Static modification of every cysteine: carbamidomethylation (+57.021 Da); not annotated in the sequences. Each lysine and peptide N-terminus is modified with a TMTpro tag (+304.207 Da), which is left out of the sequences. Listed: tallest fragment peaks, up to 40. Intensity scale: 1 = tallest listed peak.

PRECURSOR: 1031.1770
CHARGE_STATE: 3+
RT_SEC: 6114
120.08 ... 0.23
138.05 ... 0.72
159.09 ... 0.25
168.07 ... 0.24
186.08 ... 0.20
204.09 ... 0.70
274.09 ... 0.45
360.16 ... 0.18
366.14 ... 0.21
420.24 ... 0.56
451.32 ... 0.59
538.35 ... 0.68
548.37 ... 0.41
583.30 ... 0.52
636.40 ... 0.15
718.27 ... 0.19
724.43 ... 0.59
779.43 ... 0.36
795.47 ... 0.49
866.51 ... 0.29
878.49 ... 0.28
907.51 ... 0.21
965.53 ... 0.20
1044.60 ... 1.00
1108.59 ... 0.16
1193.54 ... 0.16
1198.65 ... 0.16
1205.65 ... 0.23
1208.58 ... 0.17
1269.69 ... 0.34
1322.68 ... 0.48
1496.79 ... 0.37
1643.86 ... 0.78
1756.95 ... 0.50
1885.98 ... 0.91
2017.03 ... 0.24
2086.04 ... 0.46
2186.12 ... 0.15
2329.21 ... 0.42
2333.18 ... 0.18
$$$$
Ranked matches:
  N[+0.9840]YPVVSIEDPFDQDDWAAWSK (confident)
Molecular formula: C130[13C]14H205N27[15N]4O44 | Monoisotopic mass: 3090.5108 Da | Protein: Gamma-enolase (Eno2, P07323) | Taxon: Rattus norvegicus
Assignments: 120.08 immonium F, 159.09 immonium W, 360.16 int. DPF, 420.24 b1, 451.32 y1, 538.35 y2, 583.30 b2, 718.27 int. PFDQDD, 724.43 y3, 779.43 b4, 795.47 y4, 866.51 y5, 878.49 b5, 965.53 b6, 1322.68 b9

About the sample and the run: The sample was prepared from Rattus norvegicus. Experimental condition: material: hippocampus; time: young adult (8 weeks old at start); tmt mix: ethanol gavage and water gavage rats; fraction: 20. Protein digestion was performed with trypsin. The mass spectrometer used for acquisition was Q Exactive HF.